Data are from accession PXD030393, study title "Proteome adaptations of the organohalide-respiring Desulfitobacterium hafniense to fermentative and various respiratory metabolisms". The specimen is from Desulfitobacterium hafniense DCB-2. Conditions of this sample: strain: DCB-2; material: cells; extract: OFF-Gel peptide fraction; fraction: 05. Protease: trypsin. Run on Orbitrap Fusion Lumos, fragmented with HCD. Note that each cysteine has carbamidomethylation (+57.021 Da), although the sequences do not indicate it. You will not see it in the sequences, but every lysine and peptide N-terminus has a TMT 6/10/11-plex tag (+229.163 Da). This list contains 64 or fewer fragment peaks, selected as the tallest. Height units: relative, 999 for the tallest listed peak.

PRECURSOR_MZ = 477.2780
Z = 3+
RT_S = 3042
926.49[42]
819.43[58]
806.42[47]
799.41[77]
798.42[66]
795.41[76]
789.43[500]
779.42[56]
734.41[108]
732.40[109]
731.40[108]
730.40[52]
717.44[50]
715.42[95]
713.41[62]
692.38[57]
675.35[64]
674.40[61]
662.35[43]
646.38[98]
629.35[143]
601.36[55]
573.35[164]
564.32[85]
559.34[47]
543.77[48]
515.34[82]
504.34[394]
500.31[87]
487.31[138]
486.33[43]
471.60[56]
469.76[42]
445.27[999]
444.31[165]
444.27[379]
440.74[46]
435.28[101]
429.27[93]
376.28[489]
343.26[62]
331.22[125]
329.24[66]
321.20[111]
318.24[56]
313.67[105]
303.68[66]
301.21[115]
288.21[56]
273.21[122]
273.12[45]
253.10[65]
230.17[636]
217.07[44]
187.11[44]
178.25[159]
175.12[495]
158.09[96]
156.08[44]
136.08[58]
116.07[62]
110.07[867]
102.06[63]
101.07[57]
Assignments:
101.07	Imm-Q
102.06	Imm-E
110.07	Imm-H
230.17	cleaved tag
321.20	y3++
331.22	b1
376.28	y1
444.31	b2
471.60	p-NH3+++
486.33	y2-H2O
487.31	y2-NH3
504.34	y2
573.35	b3
674.40	b4
715.42	p++
789.43	b5
926.49	b6
Assignment: TIETDHQK (0.99)
Share of listed intensity explained: 44% | Backbone bonds with an ion: 7 of 7 | Species: Desulfitobacterium hafniense | Precursor neutral mass: 1428.812 Da | Residues whose order the peaks leave open: none